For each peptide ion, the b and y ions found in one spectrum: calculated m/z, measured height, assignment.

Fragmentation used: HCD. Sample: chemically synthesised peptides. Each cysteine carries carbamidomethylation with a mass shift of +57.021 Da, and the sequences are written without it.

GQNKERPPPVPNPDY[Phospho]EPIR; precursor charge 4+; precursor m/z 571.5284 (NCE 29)
<pre>
175.1190;5% "y1+"
186.0873;6% "b2+"
193.1315;2% "y3++"
288.2030;4% "y2+"
385.2558;15% "y3+"
454.2408;9% "b8++"
485.2075;87% "y7++"
502.7672;7% "b9++"
514.2984;4% "y4+"
552.3015;100% "b10++"
590.7554;5% "y9++"
600.8278;6% "b11++"
657.8493;48% "b12++"
713.3689;8% "b6+"
757.3280;24% "y5+"
763.8892;3% "b14++"
872.3550;19% "y6+"
969.4077;36% "y7+"
1083.4507;2% "y8+"
1103.5956;9% "b10+"
</pre>

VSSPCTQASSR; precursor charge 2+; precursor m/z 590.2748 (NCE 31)
<pre>
175.1190;2% "y1+"
187.1077;4% "b2+"
262.1510;1% "y2+"
349.1830;4% "y3+"
405.1822;4% "y7++"
420.2201;7% "y4+"
453.7085;100% "y8++"
497.2245;36% "y9++"
540.7405;1% "y10++"
548.2787;8% "y5+"
649.3264;20% "y6+"
809.3571;13% "y7+"
906.4098;38% "y8+"
993.4418;13% "y9+"
1080.4739;8% "y10+"
</pre>

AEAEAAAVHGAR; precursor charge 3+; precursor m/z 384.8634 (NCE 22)
<pre>
201.0870;51% "b2+"
220.6219;3% "y4++"
270.1561;2% "y5++"
272.1241;13% "b3+"
303.1775;8% "y3+"
305.6746;7% "y6++"
341.1932;14% "y7++"
376.7117;38% "y8++"
401.1667;1% "b4+"
440.2365;17% "y4+"
441.2330;22% "y9++"
476.7516;100% "y10++"
539.3049;11% "y5+"
541.2729;8% "y11++"
610.3420;13% "y6+"
681.3791;8% "y7+"
752.4162;11% "y8+"
</pre>

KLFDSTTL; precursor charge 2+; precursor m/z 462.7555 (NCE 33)
<pre>
132.1019;100% "y1+"
233.1496;55% "y2+"
242.1863;7% "b2+"
389.2547;13% "b3+"
504.2816;31% "b4+"
591.3137;12% "b5+"
692.3614;22% "b6+"
793.4091;20% "b7+"
</pre>

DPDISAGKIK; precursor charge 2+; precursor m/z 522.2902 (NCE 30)
<pre>
147.1128;11% "y1+"
213.0870;27% "b2+"
260.1969;6% "y2+"
328.1139;78% "b3+"
358.7369;1% "y7++"
388.2918;2% "y3+"
416.2504;7% "y8++"
441.1980;13% "b4+"
445.3133;9% "y4+"
464.7767;100% "y9++"
516.3504;15% "y5+"
528.2300;4% "b5+"
603.3824;78% "y6+"
716.4665;20% "y7+"
784.3835;2% "b8+"
831.4935;21% "y8+"
897.4677;3% "b9+"
</pre>

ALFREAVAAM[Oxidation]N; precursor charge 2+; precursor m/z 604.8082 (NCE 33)
<pre>
133.0608;35% "y1+"
185.1284;20% "b2+"
280.0962;83% "y2+"
332.1969;3% "b3+"
344.6925;4% "b6++"
351.1333;24% "y3+"
394.2267;5% "b7++"
422.1704;13% "y4+"
429.7452;17% "b8++"
465.2638;4% "b9++"
488.2980;10% "b4+"
569.2897;3% "y10++"
617.3406;10% "b5+"
688.3777;26% "b6+"
787.4461;79% "b7+"
858.4832;90% "b8+"
929.5203;100% "b9+"
1024.4880;4% "y9+"
1076.5558;12% "b10+"
</pre>

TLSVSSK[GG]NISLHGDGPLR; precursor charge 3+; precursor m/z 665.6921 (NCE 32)
<pre>
175.1190;18% "y1+"
215.1390;46% "b2+"
302.1711;19% "b3+"
376.1959;22% "y7++"
385.2558;8% "y3+"
442.2773;66% "y4+"
476.2540;7% "y9++"
532.7960;5% "y10++"
557.3042;9% "y5+"
589.8174;9% "y11++"
614.3256;59% "y6+"
710.8864;25% "y12++"
751.3846;55% "y7+"
754.4024;32% "y13++"
797.9185;100% "y14++"
847.4526;42% "y15++"
864.4686;19% "y8+"
890.9686;64% "y16++"
951.5007;77% "y9+"
1064.5847;25% "y10+"
1178.6277;31% "y11+"
</pre>

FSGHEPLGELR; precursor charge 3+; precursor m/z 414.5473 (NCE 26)
<pre>
175.1190;8% "y1+"
215.0977;1% "b4++"
235.1077;7% "b2+"
237.6372;1% "y4++"
279.6190;6% "b5++"
288.2030;37% "y2+"
294.1792;1% "y5++"
328.1454;9% "b6++"
342.7056;18% "y6++"
417.2456;7% "y3+"
429.1881;9% "b4+"
474.2671;100% "y4+"
475.7563;21% "y8++"
504.2671;20% "y9++"
547.7831;86% "y10++"
558.2307;16% "b5+"
587.3511;19% "y5+"
655.2834;10% "b6+"
684.4039;98% "y6+"
768.3675;1% "b7+"
813.4465;25% "y7+"
825.3890;1% "b8+"
</pre>

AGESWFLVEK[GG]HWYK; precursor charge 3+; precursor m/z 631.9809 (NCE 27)
<pre>
129.0659;29% "b2+"
147.1128;8% "y1+"
258.1085;16% "b3+"
310.1761;11% "y2+"
345.1405;5% "b4+"
438.2298;3% "y5++"
496.2554;12% "y3+"
502.7511;5% "y6++"
531.2198;1% "b5+"
552.2853;17% "y7++"
608.8273;26% "y8++"
633.3143;12% "y4+"
678.2882;1% "b6+"
682.3615;70% "y9++"
775.4012;49% "y10++"
818.9172;100% "y11++"
874.4150;12% "b13++"
875.4523;14% "y5+"
883.4385;48% "y12++"
911.9492;84% "y13++"
1004.4948;28% "y6+"
1103.5632;19% "y7+"
1216.6473;15% "y8+"
1363.7157;7% "y9+"
</pre>

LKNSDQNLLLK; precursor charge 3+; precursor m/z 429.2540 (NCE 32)
<pre>
147.1128;100% "y1+"
187.1441;2% "y3++"
242.1863;28% "b2+"
260.1969;81% "y2+"
279.6477;9% "b5++"
343.6770;4% "b6++"
356.2292;9% "b3+"
373.2809;51% "y3+"
400.6985;2% "b7++"
443.2613;11% "b4+"
486.3650;30% "y4+"
558.2882;23% "b5+"
570.3246;6% "b10++"
586.8353;9% "y10++"
600.4079;30% "y5+"
686.3468;9% "b6+"
728.4665;6% "y6+"
800.3897;15% "b7+"
843.4935;4% "y7+"
913.4738;9% "b8+"
930.5255;4% "y8+"
1044.5684;4% "y9+"
</pre>